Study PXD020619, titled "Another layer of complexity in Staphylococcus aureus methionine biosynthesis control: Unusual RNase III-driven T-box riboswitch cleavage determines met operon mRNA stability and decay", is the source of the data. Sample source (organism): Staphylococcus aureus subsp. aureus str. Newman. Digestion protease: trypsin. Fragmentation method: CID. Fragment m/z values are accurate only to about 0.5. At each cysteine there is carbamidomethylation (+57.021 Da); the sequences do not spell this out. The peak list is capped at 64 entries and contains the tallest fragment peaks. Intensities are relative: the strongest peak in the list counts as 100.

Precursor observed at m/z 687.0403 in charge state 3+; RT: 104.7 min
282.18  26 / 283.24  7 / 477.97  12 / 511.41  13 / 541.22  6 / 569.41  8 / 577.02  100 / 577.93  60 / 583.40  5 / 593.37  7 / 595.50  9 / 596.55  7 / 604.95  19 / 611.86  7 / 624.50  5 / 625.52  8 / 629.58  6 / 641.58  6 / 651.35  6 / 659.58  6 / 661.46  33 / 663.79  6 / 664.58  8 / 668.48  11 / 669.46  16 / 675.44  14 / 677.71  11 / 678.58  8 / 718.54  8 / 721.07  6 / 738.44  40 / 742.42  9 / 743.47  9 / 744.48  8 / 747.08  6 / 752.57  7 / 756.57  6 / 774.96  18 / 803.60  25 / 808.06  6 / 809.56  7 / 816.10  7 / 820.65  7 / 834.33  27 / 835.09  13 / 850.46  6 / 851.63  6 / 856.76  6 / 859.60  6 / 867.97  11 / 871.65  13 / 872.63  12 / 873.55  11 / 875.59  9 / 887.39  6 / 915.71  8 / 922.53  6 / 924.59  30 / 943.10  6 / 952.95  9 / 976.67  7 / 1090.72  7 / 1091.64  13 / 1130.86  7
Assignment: QLHPNEVGVYALGGLGEIGK[+8.0142]
Estimated probability: 99%
Mods: a heavy SILAC label on K20
Formula: C86[13C]6H147N23[15N]2O28
Monoisotopic mass: 2058.0989 Da
Intensity explained: 30%
Measured neutral mass: 2058.099 Da
Assignments: y5 511.41, y6 624.50, y8 738.44, y9 851.63, y10 922.53, b8 875.59, b10^2 569.41, b11^2 604.95, b12^2 661.46, b14^2 718.54, b15^2 774.96, b16^2 803.60, b17^2 867.97, b18^2 924.59, b19^2 952.95, b18-18^2 915.71